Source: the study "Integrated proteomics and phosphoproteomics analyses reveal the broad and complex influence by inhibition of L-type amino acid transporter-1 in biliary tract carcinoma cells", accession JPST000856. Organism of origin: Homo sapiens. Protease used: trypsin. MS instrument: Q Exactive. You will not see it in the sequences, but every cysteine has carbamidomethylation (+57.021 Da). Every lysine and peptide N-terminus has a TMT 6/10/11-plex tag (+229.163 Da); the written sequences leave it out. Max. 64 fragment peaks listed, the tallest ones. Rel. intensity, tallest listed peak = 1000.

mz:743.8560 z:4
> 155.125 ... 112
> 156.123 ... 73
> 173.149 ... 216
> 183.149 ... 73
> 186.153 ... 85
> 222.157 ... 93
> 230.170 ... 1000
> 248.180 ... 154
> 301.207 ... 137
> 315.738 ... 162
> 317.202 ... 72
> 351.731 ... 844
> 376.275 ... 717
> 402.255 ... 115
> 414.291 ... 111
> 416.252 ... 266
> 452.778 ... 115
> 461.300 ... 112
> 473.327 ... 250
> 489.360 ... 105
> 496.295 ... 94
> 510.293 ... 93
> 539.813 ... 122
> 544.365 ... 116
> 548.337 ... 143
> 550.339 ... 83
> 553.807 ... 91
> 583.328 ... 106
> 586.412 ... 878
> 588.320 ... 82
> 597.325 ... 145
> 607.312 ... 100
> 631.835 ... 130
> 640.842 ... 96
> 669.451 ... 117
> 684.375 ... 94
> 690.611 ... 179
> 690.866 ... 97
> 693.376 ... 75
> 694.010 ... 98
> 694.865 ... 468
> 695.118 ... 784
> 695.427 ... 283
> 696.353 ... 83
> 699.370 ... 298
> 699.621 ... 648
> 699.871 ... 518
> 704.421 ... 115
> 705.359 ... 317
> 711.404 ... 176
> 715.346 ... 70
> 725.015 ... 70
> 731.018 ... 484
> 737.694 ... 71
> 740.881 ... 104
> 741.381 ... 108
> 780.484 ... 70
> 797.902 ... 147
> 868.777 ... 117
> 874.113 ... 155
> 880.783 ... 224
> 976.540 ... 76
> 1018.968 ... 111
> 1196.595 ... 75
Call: KDETSSSSEANS[+79.9663]RCQT[+79.9663]PIK
Reliability: fairly confident, 90%
Runners-up: none in contention
Modified residues: phosphorylation on S12 and phosphorylation on T16
Formula: C107[13C]12H203N30[15N]3O48P2S
Explained intensity: 40%
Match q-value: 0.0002
From protein: Histone-lysine N-methyltransferase EZH2 (EZH2, Q15910)
Order not fixed by the main ion series: K1-D2, T4-S5, S12-T16
What each peak is: intact tag = 230.170, b2 2+ = 351.731, y1 = 376.275, b3 2+ = 416.252, y2 = 489.360, b5 2+ = 510.293, b6 2+ = 553.807, y3 = 586.412, b7-H2O 2+ = 588.320, b7 2+ = 597.325, b8-H2O 2+ = 631.835, b8 2+ = 640.842, y4-H3PO4 = 669.451, b9-H2O 2+ = 696.353, b9 2+ = 705.359, b10 2+ = 740.881, b10 2+ M+1 = 741.381, b11 2+ = 797.902